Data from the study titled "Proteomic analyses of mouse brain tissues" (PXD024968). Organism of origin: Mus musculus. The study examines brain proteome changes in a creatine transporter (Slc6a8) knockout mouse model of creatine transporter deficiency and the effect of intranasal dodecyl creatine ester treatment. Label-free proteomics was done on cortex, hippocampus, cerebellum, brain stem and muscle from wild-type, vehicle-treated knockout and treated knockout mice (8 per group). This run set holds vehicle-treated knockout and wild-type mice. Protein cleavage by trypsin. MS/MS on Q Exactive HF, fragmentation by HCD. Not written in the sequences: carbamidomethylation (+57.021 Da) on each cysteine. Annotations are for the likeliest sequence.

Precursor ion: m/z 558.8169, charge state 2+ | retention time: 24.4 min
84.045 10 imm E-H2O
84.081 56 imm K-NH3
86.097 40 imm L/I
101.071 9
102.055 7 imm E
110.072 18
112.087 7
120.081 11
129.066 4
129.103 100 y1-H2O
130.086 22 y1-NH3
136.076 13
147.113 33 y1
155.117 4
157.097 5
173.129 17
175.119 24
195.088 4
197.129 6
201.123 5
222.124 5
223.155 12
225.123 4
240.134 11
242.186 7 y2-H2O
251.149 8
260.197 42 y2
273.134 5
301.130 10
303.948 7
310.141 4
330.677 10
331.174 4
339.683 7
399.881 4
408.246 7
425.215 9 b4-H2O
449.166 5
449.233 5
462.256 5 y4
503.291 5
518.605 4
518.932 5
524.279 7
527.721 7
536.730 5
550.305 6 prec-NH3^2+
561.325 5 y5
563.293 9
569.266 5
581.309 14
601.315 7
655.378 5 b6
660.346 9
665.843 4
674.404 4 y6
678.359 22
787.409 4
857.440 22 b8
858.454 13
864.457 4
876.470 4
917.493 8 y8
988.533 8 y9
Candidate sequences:
- KANELVSDIK (99%)
Molecular formula: C48H85N13O17 | Mass error: +0.5 ppm | Matched intensity: 52% | Bonds covered: 7 of 9 | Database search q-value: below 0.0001 | Source protein: Nebulin-related-anchoring protein (Nrap, Q80XB4) | Position in protein: 321-330 | Order taken from the database: N3-E4, S7-D8